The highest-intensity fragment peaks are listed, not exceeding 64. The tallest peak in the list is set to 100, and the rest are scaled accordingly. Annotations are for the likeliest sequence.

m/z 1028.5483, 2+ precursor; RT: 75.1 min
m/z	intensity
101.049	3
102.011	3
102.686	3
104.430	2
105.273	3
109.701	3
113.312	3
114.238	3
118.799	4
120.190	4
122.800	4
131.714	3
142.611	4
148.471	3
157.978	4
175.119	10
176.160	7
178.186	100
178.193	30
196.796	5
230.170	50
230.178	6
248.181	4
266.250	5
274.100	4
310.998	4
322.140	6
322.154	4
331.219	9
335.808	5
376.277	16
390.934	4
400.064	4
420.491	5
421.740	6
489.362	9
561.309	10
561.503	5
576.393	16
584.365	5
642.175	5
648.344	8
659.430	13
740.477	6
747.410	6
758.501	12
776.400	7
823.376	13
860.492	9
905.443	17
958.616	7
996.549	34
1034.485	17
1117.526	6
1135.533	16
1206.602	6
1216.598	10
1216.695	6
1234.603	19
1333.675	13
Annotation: 376.277 (y1 +K(+229.16)), 489.362 (y2 +L), 576.393 (y3 +S), 331.219 (b1 +(+229.16)-T), 561.309 (b3 +TE), 648.344 (b4 +S), 776.400 (b5 +Q), 905.443 (b6 +E), 1034.485 (b7 +E), 1135.533 (b8 +T), 1234.603 (b9 +V), 1333.675 (b10 +V), 659.430 (y4-CH4SO), 758.501 (y5-CH4SO), 958.616 (y7-CH4SO), 1216.695 (y9-CH4SO), 1117.526 (b8-H2O), 1216.598 (b9-H2O), 1206.602 (a9), 996.549 (precursor-CH4SO 2+), 230.170 (whole tag)
ID: (+229.16)-TTESQEETVVM(+15.99)SLK(+229.16)
Assignment confidence: 0.99
Chemical formula: C81[13C]8H152N18[15N]2O32S; Calculated mass: 2055.0811 Da; Precursor mass error: +0.4 ppm; Explained intensity: 49%; Cleavages seen: 12 of 13; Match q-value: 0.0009; Protein: Caldesmon (CALD1, Q05682); Location: 216-229; Organism: Homo sapiens; Precursor neutral mass: 2055.082 Da; Order not fixed by the main ion series: T2-E3

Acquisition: The biological source of the sample is Homo sapiens. Proteins were subjected to digestion with trypsin. Peptides were fragmented with HCD and the spectra were recorded on Q Exactive.